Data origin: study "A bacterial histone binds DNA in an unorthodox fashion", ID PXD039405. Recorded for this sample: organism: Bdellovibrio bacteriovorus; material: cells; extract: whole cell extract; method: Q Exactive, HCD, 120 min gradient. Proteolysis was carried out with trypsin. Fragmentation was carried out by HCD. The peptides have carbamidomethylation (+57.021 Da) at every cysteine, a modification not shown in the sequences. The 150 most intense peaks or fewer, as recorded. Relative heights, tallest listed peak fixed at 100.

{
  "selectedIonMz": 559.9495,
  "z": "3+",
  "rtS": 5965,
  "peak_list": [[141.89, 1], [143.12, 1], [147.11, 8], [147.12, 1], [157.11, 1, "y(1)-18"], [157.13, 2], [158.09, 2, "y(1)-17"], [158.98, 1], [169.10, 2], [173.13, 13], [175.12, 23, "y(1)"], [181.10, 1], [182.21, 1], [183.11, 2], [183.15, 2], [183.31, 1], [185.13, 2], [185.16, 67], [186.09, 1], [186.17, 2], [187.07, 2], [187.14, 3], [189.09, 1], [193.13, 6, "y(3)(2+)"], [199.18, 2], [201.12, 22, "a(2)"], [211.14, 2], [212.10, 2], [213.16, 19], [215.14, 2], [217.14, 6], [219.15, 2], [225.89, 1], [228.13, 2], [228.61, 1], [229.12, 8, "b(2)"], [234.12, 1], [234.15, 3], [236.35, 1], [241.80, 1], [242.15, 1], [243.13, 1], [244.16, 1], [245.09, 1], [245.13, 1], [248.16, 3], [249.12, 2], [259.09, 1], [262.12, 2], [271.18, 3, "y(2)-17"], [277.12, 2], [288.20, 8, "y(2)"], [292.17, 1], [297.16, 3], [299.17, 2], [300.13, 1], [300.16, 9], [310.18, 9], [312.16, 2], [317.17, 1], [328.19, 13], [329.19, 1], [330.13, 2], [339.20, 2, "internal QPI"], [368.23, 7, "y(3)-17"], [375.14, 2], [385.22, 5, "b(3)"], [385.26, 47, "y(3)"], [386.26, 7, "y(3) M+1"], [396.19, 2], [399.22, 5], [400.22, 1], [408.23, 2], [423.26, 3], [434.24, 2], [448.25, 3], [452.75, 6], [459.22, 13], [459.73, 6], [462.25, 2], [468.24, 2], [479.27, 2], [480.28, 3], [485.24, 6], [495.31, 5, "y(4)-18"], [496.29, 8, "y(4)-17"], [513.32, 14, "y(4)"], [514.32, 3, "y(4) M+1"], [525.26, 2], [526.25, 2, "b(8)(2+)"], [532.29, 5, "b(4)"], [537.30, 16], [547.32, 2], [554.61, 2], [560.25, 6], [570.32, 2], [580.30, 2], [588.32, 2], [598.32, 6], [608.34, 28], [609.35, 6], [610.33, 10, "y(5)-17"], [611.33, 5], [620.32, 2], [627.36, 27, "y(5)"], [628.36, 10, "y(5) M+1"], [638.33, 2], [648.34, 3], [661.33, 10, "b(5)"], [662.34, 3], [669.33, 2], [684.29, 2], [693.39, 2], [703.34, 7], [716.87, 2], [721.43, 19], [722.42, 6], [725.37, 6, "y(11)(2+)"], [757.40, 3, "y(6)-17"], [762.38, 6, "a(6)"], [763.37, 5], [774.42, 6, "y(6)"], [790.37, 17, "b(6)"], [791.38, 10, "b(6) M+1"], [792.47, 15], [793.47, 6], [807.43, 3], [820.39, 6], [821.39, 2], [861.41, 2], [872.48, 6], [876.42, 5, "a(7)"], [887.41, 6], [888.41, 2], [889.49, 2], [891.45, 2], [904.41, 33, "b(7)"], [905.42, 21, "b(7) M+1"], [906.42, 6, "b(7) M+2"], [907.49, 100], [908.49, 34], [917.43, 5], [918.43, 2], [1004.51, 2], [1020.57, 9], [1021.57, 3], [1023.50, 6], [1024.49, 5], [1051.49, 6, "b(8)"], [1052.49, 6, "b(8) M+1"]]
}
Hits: {"DLRFEENFNQPIR": "99%"}
PTMs: none
Formula: C74H112N22O23
Calculated monoisotopic mass: 1676.8271 Da
Mass error: -0.2 ppm
Bonds covered: 11 of 12
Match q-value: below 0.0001
From protein: Inosine-5'-monophosphate dehydrogenase (guaB, A0A162G7N5)
Taxon: Bdellovibrio bacteriovorus
Measured neutral mass: 1676.827 Da
Order taken from the database: D1-L2